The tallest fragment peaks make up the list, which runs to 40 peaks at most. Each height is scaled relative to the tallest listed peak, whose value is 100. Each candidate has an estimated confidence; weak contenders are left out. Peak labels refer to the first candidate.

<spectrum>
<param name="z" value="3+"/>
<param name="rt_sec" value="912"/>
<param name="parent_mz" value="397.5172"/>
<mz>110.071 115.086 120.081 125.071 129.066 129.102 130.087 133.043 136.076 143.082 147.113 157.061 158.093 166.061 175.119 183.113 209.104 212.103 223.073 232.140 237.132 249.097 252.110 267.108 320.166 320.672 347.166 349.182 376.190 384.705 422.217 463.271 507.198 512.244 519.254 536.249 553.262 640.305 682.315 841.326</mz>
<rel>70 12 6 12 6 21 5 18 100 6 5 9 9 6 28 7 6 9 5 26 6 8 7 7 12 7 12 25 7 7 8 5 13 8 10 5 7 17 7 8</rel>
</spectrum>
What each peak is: 110.07 [imm H], 133.04 [imm C(cam)], 136.08 [imm Y], 158.09 [y_1-NH3], 175.12 [y_1], 232.14 [y_2], 252.11 [int HN], 347.17 [y_3], 507.20 [y_4], 841.33 [y_7]
Suggested sequence: IVHNGYC(cam)DGR
Match probability: 0.99
Other possibilities: none in contention
Modified residues: carbamidomethylation on C7
Mass error: -0.1 ppm
Bonds covered: 5 of 9
Protein match: Retinol-binding protein 4 (RBP4, P02753)
Measured neutral mass: 1189.530 Da
Order taken from the database: I1-H3, N4-Y6

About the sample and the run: The sample originates from Homo sapiens. Recorded for this sample: material: urine; method: Orbitrap Exploris 480, FAIMS 3 compensation voltages, 180 min gradient. The proteins were cleaved with trypsin. The peptide ions were fragmented by HCD.